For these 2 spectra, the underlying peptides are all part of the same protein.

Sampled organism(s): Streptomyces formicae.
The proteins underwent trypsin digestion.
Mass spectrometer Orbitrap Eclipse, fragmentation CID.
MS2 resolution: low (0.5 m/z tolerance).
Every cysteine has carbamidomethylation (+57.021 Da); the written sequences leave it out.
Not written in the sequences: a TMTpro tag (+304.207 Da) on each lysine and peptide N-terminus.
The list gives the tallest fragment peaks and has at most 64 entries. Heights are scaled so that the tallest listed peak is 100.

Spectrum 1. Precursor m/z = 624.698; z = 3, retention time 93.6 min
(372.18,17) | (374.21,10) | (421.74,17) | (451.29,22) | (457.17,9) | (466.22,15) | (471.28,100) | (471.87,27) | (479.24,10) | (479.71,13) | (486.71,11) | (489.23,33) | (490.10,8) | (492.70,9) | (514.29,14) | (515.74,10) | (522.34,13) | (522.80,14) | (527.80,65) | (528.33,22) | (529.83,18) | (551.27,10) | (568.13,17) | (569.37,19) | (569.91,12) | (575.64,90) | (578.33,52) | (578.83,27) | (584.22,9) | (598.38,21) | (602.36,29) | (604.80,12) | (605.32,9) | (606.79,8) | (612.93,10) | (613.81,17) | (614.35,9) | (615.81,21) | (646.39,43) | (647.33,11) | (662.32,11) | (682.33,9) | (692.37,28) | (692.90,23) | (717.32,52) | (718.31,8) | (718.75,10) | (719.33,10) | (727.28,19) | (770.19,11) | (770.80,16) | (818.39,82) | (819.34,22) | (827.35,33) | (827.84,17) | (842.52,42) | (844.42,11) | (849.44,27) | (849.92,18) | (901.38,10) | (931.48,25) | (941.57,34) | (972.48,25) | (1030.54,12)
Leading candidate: LEVPVVLTDIDQAR (0.99)
Explained peaks: {"y3": 374.21, "y4": 489.23, "y5": 602.36, "y6": 717.32, "y7": 818.39, "y8": 931.48, "y8^2": 466.22, "y9": 1030.54, "y9^2": 515.74, "y11^2": 613.81, "b3": 646.39, "b5": 842.52, "b6": 941.57, "b7^2": 527.80, "b8^2": 578.33, "b10^2": 692.37, "b13^2": 849.44, "y4 M+1": 490.10, "b3 M+1": 647.33, "y6 M+1": 718.31, "y7 M+1": 819.34}

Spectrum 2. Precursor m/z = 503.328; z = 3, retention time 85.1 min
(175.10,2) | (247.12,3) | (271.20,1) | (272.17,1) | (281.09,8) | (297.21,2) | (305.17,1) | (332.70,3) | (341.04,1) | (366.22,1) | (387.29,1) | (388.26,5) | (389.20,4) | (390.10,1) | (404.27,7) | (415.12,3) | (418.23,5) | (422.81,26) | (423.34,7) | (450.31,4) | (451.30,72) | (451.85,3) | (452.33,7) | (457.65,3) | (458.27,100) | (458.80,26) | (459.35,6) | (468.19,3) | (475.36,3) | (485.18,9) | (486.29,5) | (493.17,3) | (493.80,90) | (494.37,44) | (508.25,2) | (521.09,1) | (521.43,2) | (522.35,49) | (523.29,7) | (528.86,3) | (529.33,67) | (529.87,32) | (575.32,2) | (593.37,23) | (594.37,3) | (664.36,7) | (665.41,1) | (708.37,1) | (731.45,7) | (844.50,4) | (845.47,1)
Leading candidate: ALEIIAAAK (0.99)
Explained peaks: {"y1": 451.30, "y2": 522.35, "y3": 593.37, "y4": 664.36, "y4^2": 332.70, "b4": 731.45, "b5": 844.50, "b5^2": 422.81, "b6^2": 458.27, "b7^2": 493.80, "b8^2": 529.33, "b7-H2O^2 or b7-NH3^2": 485.18, "y2 M+1": 523.29, "y3 M+1": 594.37, "y4 M+1": 665.41, "b5 M+1": 845.47}

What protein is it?
Enoyl-CoA hydratase / 3-hydroxyacyl-CoA dehydrogenase / 3-hydroxybutyryl-CoA epimerase (KY5_6197c, A0A291QIE8).

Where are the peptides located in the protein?
ALEIIAAAK (278-286), LEVPVVLTDIDQAR (362-375).

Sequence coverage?
Coverage by residue: 23 of 710 (3%).